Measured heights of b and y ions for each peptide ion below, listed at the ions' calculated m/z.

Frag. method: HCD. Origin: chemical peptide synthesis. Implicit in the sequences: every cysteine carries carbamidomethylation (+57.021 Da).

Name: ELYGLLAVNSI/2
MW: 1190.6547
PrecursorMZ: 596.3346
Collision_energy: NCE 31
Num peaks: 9
132.102 559 y1
219.134 999 y2
243.134 410 b2
333.177 280 y3
463.219 150 b4
576.303 250 b5
689.387 160 b6
760.424 410 b7
859.492 130 b8

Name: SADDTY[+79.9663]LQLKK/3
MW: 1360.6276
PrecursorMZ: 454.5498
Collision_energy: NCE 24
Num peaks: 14
147.113 30 y1
159.076 180 b2
274.103 20 b3
275.208 30 y2
388.292 30 y3
436.736 20 y6^2
487.260 150 y7^2
516.350 30 y4
544.773 160 y8^2
602.286 999 y9^2
629.434 40 y5
637.805 210 y10^2
872.464 30 y6
973.512 20 y7

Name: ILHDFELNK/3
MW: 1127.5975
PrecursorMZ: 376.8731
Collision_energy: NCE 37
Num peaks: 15
147.113 648 y1
182.621 11 b3^2
227.175 11 b2
240.134 53 b4^2
261.156 999 y2
364.234 191 b3
374.240 393 y3
451.722 223 y7^2
479.261 234 b4
503.282 128 y4
626.330 42 b5
650.351 106 y5
755.372 42 b6
765.378 159 y6
902.437 21 y7

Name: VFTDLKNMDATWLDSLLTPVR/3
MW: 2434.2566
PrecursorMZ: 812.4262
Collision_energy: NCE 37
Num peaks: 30
175.119 290 y1
247.144 260 b2
274.187 20 y2
348.192 50 b3
371.240 490 y3
463.219 90 b4
472.288 679 y4
532.758 20 b9^2
568.276 10 b10^2
576.303 80 b5
585.372 839 y5
618.800 10 b11^2
686.385 10 y12^2
698.456 250 y6
704.398 40 b6
785.488 649 y7
818.441 60 b7
900.515 999 y8
949.481 60 b8
1013.599 420 y9
1064.508 70 b9
1135.545 60 b10
1199.678 140 y10
1236.593 110 b11
1300.726 20 y11
1371.763 20 y12
1422.672 20 b12
1486.790 10 y13
1617.830 10 y14
1731.873 10 y15

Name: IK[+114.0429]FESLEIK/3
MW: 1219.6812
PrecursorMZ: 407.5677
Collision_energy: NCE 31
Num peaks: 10
147.113 849 y1
260.197 999 y2
356.229 180 b2
389.239 390 y3
502.324 400 y4
503.298 220 b3
589.356 929 y5
718.398 380 y6
719.372 180 b5
865.467 430 y7

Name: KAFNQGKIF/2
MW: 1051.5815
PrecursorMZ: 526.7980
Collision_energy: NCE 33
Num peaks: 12
200.139 143 b2
323.669 71 b6^2
347.208 71 b3
407.265 95 y3
461.251 48 b4
464.287 309 y4
589.309 71 b5
592.345 143 y5
646.331 285 b6
706.388 357 y6
853.457 833 y7
924.494 999 y8

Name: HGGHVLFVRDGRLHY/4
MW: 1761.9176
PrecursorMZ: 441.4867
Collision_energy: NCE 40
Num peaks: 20
182.081 110 y1
195.088 719 b2
244.622 70 b5^2
252.109 460 b3
301.164 20 b6^2
319.140 180 y2
323.177 70 y5^2
389.168 999 b4
444.574 20 b12^3
458.741 10 y7^2
488.236 80 b5
504.613 20 y12^3
508.275 50 y8^2
559.796 10 b10^2
581.809 250 y9^2
601.320 20 b6
638.352 390 y10^2
645.347 110 y5
687.886 140 y11^2
760.374 60 y6

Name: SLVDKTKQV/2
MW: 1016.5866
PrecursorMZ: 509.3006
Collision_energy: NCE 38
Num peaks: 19
118.086 60 y1
201.123 999 b2
246.145 160 y2
300.192 60 b3
302.195 20 y5^2
359.708 90 y6^2
374.240 250 y3
386.732 20 b7^2
409.243 80 y7^2
415.219 50 b4
450.761 30 b8^2
465.785 30 y8^2
475.287 140 y4
543.314 30 b5
603.382 190 y5
644.361 80 b6
718.409 370 y6
772.456 40 b7
817.478 250 y7

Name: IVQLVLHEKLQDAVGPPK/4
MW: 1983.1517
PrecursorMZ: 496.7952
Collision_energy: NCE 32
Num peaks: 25
147.113 148 y1
213.160 426 b2
244.166 389 y2
341.218 777 y3
398.240 740 y4
440.242 148 y12^3
454.302 37 b4
477.937 148 y13^3
497.308 222 y5
510.959 111 y14^3
526.809 130 y10^2
548.654 148 y15^3
568.345 278 y6
591.330 296 y11^2
624.363 333 y17^3
659.859 999 y12^2
683.372 314 y7
716.401 740 y13^2
765.936 814 y14^2
811.431 259 y8
822.478 925 y15^2
886.507 37 y16^2
924.515 278 y9
1052.610 204 y10
1181.652 166 y11

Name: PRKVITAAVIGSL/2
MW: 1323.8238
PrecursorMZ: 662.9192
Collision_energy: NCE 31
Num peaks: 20
132.102 120 y1
219.134 220 y2
254.161 30 b2
276.155 110 y3
383.750 30 b7^2
389.239 170 y4
419.269 320 b8^2
468.803 999 b9^2
481.325 40 b4
488.308 40 y5
525.345 400 b10^2
553.856 180 b11^2
594.409 70 b5
597.372 130 b12^2
695.456 30 b6
766.493 70 b7
837.531 160 b8
936.599 599 b9
1049.683 190 b10
1106.704 110 b11

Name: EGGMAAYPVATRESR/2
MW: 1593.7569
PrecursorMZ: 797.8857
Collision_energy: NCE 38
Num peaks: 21
175.119 365 y1
244.093 692 b3
262.151 999 y2
375.133 192 b4
391.194 135 y3
446.170 250 b5
458.254 461 y8^2
517.208 154 b6
539.786 192 y9^2
575.304 135 y10^2
610.823 135 y11^2
680.271 58 b7
704.854 115 y13^2
719.379 96 y6
733.364 442 y14^2
915.501 672 y8
1078.564 211 y9
1149.601 173 y10
1204.578 135 b12
1220.638 96 y11
1333.620 173 b13